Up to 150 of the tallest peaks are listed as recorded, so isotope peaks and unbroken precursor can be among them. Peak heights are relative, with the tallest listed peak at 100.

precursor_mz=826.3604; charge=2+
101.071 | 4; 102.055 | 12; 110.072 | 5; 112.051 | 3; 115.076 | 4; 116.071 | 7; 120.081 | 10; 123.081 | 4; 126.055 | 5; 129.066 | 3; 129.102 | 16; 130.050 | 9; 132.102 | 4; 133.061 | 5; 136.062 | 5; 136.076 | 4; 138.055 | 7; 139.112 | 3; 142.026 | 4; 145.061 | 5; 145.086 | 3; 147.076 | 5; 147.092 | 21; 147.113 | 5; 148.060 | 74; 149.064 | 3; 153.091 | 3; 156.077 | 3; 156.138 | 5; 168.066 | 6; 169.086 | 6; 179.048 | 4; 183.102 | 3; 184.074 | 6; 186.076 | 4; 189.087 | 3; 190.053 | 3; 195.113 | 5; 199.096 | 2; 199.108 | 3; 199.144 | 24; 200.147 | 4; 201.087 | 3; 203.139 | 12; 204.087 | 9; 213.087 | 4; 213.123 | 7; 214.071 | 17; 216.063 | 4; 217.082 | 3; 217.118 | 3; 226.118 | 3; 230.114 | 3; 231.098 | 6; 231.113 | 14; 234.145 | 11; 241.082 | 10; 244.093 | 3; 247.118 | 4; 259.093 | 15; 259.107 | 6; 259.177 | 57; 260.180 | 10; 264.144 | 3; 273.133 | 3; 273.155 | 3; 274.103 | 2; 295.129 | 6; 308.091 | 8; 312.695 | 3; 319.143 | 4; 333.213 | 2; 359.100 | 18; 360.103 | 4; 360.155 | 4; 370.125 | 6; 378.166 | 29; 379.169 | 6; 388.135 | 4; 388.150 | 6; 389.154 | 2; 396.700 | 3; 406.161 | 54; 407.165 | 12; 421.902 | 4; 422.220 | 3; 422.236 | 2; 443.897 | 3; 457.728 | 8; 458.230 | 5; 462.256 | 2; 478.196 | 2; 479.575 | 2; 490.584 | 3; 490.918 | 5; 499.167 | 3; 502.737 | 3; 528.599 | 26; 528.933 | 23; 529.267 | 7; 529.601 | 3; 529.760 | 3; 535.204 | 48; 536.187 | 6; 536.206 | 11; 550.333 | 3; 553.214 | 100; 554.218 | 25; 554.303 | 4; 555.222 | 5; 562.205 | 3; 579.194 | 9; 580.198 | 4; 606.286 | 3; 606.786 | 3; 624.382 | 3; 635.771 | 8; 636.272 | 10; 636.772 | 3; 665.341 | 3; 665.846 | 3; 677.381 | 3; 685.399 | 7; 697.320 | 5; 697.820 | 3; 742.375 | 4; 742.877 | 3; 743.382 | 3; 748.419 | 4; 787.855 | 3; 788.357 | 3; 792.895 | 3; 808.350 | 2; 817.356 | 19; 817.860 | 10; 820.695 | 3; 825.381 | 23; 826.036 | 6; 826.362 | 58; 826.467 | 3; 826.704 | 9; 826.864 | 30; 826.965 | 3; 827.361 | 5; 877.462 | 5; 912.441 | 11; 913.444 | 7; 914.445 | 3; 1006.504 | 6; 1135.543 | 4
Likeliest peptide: EEEEEEEASKEVSK (prob. 0.90)
Chemical formula: C66H106N16O33
Mass error: -2.8 ppm
Bonds covered: 11 of 13
From protein: Alpha-internexin (Ina, P46660)
Location: 450-463
Protein's organism: Mus musculus
Measured neutral mass: 1650.706 Da
Stretches of unproven order: S9-K10
Assigned peaks:
- a1, 102.06
- y1-H2O, 129.10
- y1, 147.11
- y2-NH3, 217.12
- a2, 231.10
- y2, 234.15
- b2-H2O, 241.08
- b2, 259.09
- y3, 333.21
- b3-H2O, 370.13
- b3, 388.14
- y4, 462.26
- b4-H2O, 499.17
- y6, 677.38
- y12++, 697.32
- y12++ 13C, 697.82
- y7, 748.42
- p-H2O++, 817.36
- p-H2O++ 13C, 817.86
- p++, 826.36
- p++ 13C, 826.86
- p++ 13C2, 827.36
- y8, 877.46
- y9, 1006.50
- y10, 1135.54

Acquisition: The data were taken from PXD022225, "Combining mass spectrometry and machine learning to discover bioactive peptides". The specimen is from Mus musculus. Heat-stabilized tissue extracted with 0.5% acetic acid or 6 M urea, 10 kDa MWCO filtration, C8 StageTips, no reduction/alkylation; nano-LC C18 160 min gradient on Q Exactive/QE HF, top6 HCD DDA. The sample: material: brain; strain: C57BL/KS; genotype: Lepr db/+; health: lean control; time: age 15 weeks. Digestion: none; peptides measured without protease treatment. Fragmentation used: HCD.